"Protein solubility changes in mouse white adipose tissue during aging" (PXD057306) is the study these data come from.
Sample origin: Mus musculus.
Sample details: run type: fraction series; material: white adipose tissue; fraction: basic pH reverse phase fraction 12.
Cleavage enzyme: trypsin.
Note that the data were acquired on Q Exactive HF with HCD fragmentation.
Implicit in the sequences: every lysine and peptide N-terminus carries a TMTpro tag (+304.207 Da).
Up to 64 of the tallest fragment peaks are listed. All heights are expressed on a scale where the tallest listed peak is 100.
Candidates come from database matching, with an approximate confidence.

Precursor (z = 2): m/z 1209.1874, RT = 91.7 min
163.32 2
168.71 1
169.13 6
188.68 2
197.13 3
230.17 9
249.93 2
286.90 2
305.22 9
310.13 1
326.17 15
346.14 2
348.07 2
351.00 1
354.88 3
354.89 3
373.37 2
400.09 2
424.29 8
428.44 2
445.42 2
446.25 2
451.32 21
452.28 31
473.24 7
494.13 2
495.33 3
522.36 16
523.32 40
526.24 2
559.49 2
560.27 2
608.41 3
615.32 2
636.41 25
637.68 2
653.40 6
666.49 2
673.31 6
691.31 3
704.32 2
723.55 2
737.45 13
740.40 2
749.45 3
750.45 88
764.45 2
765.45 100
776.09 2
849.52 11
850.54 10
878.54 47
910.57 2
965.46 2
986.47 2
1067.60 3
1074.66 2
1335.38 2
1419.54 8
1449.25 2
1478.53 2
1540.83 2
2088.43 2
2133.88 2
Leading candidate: FALEIPVEFSMVPMAK 99%
Modifications: only the fixed ones; Elemental formula: C101[13C]14H183N19[15N]4O28S2; Mass error: +8.6 ppm; Share of listed intensity explained: 83%; Cleavages seen: 12 of 15; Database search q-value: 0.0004; From protein: Murinoglobulin-1 (Mug1, P28665); Residues: 516-531; Protein's organism: Mus musculus; Precursor neutral mass: 2416.360 Da
Ion assignments:
int PV-CO: 169.13
int PV: 197.13
cleaved tag: 305.22
int PVE: 326.17
a1: 424.29
y1: 451.32
b1: 452.28
int PVEF: 473.24
a2: 495.33
y2: 522.36
b2: 523.32
int PVEFS: 560.27
a3: 608.41
b3: 636.41
y3: 653.40
int PVEFSM: 691.31
a4: 737.45
y4: 750.45
b4: 765.45
y5: 849.52
a5: 850.54
b5: 878.54
y7: 1067.60
b7: 1074.66